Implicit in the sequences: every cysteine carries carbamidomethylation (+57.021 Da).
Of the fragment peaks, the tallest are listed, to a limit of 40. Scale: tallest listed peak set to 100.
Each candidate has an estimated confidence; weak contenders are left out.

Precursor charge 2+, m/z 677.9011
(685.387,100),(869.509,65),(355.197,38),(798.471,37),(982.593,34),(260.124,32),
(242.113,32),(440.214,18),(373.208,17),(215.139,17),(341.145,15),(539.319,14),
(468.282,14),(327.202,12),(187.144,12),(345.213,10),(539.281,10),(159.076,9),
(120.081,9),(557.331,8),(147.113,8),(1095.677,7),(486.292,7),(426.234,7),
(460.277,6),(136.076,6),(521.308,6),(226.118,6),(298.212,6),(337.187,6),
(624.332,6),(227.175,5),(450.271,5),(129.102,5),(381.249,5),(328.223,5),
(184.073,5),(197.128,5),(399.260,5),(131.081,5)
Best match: SATLLALPQDVVK
ID confidence: 99%
Lower-ranked matches: none close
PTMs: none | Formula: C61H107N15O19 | Theoretical neutral mass: 1353.7868 Da | Protein's organism: Phaffia rhodozyma | Termini: one end was not made by the enzyme
Identified fragments:
(685.387,100) (y6),(869.509,65) (y8),(355.197,38) (b4-H2O),(798.471,37) (y7),(982.593,34) (y9),(260.124,32) (b3),
(242.113,32) (b3-H2O),(440.214,18) (int PQDV),(373.208,17) (b4),(215.139,17) (int TL),(341.145,15) (int PQD),(539.319,14) (b6-H2O),
(468.282,14) (b5-H2O),(327.202,12) (n/a),(187.144,12) (int TL-CO),(345.213,10) (a4),(539.281,10) (int PQDVV),(159.076,9) (b2),
(120.081,9) (n/a),(557.331,8) (b6),(147.113,8) (y1),(1095.677,7) (y10),(486.292,7) (b5),(426.234,7) (n/a),
(460.277,6) (y4),(136.076,6) (n/a),(521.308,6) (n/a),(226.118,6) (int PQ),(298.212,6) (int LLA),(337.187,6) (n/a),
(624.332,6) (n/a),(227.175,5) (int LL),(450.271,5) (n/a),(129.102,5) (y1-H2O),(381.249,5) (n/a),(328.223,5) (y3-NH3),
(184.073,5) (n/a),(197.128,5) (int TL-H2O),(399.260,5) (int ATLL),(131.081,5) (a2)

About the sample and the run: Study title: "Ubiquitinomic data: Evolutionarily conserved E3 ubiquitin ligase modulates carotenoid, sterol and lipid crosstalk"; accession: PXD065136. The sample was obtained from Phaffia rhodozyma. Experimental condition: strain: CBS 6938; material: cells; time: 12 h culture; extract: K-ε-GG ubiquitin remnant peptide enrichment. Cleaved with trypsin. Instrument: Q Exactive HF-X; fragmentation: HCD.